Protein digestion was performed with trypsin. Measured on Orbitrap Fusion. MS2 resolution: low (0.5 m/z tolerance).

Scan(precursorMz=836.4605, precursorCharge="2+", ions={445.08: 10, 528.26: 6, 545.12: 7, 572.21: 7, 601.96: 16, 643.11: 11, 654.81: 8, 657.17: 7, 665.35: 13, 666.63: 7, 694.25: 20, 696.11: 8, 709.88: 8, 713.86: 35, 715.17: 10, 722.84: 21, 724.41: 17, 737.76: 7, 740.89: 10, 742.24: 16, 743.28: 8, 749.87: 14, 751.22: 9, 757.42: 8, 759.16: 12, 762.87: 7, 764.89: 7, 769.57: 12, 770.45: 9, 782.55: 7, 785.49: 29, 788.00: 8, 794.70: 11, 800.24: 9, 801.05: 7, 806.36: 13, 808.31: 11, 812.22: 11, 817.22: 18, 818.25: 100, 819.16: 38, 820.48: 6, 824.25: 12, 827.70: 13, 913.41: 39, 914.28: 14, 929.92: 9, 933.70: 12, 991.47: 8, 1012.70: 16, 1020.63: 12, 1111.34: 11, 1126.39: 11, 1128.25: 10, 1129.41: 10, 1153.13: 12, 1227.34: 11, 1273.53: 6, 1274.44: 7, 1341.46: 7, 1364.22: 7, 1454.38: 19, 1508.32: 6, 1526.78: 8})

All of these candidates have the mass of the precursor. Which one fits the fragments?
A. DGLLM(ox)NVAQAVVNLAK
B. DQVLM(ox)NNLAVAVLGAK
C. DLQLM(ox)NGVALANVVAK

Best fit: A
The b and y ions that match come to 12 for A, 4 for B and 6 for C.

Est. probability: 99%
Annotation:
913.41	y9
742.24	b7-NH3
914.28	y9 13C
759.16	b7
1126.39	y11
812.22	b8-H2O
1111.34	b11-NH3
643.11	b6-NH3 or y6
1227.34	b12
445.08	y4
1128.25	b11
743.28	b7-NH3 13C
696.11	y7-H2O
1341.46	b13
1274.44	y12 13C
1273.53	y12
528.26	b5-H2O